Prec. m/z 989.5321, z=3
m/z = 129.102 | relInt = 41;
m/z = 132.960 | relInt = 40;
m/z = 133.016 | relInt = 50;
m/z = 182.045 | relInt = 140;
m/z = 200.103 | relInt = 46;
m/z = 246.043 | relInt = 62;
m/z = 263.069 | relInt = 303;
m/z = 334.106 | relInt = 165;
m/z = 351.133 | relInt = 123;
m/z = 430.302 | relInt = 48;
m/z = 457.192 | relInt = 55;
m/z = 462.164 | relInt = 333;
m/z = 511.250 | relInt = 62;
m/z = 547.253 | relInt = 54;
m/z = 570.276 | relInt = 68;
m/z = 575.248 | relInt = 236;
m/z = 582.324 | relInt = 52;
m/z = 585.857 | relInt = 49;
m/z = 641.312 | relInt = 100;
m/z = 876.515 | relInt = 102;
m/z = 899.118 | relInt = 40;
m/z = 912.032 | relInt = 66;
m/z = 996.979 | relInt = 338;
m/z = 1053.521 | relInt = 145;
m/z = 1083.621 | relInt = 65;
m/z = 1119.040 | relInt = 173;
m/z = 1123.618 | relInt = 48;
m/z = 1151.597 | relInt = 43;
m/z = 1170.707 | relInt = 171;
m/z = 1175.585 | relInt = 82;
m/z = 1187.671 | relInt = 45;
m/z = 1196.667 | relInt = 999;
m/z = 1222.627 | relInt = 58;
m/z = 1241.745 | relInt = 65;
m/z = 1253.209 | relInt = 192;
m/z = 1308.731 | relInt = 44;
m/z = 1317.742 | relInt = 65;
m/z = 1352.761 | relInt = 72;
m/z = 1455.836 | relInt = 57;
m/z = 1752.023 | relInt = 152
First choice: DM[+15.9949]AQLPETEIAPAKDVAPSTVKEVGLLK, high
Modifications: oxidation on M2 | Calculated mass: 2965.5682 Da | Error: +2.1 ppm | Intensity explained: 72% | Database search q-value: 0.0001 | Species: Homo sapiens | Neutral mass: 2965.574 Da | Order not shown by the fragments: D1-M2, P6-E7, T8-I10, P12-K14, D15-V16, P18-V24, G25-K28
Fragment ions: 430.302 y(4) | 1170.707 y(11) | 585.857 y(11)^2+ | 1241.745 y(12) | 1455.836 y(14) | 1752.023 y(17) | 876.515 y(17)^2+ | 912.032 y(18)^2+ | 1083.621 y(21)^2+ | 1196.667 y(23)^2+ | 1253.209 y(24)^2+ | 1352.761 y(26)^2+ | 263.069 b(2) | 334.106 b(3) | 462.164 b(4) | 575.248 b(5) | 129.102 y(1)-H2O | 1187.671 y(23)-H2O^2+ | 1308.731 y(25)-NH3^2+ | 511.250 b(5)-CH4SO | 547.253 a(5) | 200.103 int(AQ) | 457.192 int(PETE) | 570.276 int(PETEI) | 582.324 int(PAKDVA) | 641.312 int(PETEIA)

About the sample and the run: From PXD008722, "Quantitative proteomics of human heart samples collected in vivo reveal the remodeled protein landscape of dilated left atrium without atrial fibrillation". The sample was prepared from Homo sapiens. Conditions of this sample: material: right atrium biopsy; clinical group: mitral valve regurgitation; fraction: 4. The peptides come from proteins digested with trypsin. Tandem mass spectra were obtained on Q Exactive by means of HCD fragmentation.